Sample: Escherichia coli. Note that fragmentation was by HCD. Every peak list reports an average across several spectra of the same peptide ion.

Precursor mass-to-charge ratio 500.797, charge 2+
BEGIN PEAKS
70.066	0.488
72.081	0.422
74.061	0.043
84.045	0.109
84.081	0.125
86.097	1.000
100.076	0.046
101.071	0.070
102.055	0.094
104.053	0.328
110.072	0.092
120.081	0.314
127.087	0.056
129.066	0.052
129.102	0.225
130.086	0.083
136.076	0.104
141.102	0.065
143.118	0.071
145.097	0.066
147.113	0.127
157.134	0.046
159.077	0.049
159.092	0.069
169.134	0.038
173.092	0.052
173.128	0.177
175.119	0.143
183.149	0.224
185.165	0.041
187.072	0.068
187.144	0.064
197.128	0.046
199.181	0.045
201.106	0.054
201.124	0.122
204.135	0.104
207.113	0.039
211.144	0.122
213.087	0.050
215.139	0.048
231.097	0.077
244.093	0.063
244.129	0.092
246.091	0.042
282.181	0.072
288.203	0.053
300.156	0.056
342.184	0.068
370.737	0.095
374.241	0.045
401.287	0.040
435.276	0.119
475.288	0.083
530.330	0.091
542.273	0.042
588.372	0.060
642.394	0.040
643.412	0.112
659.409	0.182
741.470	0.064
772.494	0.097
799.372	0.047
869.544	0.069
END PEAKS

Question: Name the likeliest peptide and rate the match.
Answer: {"MPLAITGIGK": "99%"}

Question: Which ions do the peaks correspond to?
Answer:
ion	m/z
y1	147.113
y2	204.135
y4	374.241
y5	475.288
y6	588.372
y7	659.409
y8	772.494
y9	869.544
y9^2	435.276
b3	342.184
y1-18	129.102
y1-17	130.086
a2	201.106
int(TG)	159.077
int(PL-28)	183.149
int(IT-28)	187.144
int(IT-18)	197.128
int(PL)	211.144
int(IT)	215.139
int(PLA)	282.181
Imm-P	70.066
Imm-T	74.061
Imm-K-17	84.081
Imm-L/I	86.097
Imm-M	104.053